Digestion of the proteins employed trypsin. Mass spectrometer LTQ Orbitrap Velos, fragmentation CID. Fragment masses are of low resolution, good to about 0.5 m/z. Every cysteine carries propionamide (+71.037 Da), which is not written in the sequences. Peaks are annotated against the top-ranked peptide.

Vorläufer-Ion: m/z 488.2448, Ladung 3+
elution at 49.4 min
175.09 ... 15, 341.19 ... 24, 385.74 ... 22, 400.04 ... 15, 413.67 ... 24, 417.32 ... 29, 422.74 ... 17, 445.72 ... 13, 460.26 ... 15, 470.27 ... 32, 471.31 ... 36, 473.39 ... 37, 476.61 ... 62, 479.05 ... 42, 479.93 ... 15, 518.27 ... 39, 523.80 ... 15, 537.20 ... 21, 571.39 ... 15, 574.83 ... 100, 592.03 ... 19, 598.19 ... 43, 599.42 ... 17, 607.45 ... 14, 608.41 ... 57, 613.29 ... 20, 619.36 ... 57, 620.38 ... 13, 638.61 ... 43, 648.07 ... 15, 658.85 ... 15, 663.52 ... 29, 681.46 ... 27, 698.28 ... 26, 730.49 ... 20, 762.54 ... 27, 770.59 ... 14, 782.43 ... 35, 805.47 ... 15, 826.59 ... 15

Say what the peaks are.
175.09 is y1 +R, 417.32 is y3 +IE, 518.27 is y4 +T, 681.46 is y5 +Y, 341.19 is y5(2+), 422.74 is y6(2+) +Y, 479.05 is y7(2+) +I, 537.20 is y8(2+) +D, 619.36 is b5, 782.43 is b6 +Y, 473.39 is b7(2+) +Y, 523.80 is b8(2+) +T, 658.85 is y10-H2O(2+), 571.39 is b9-H2O(2+), 620.38 is b5 M+1

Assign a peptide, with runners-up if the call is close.
1) KFDDIYYTIER - 0.99

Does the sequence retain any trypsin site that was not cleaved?
1, on the C-terminal side of K1.

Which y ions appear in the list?
y1, y3, y4, y5, y6, y7 and y8.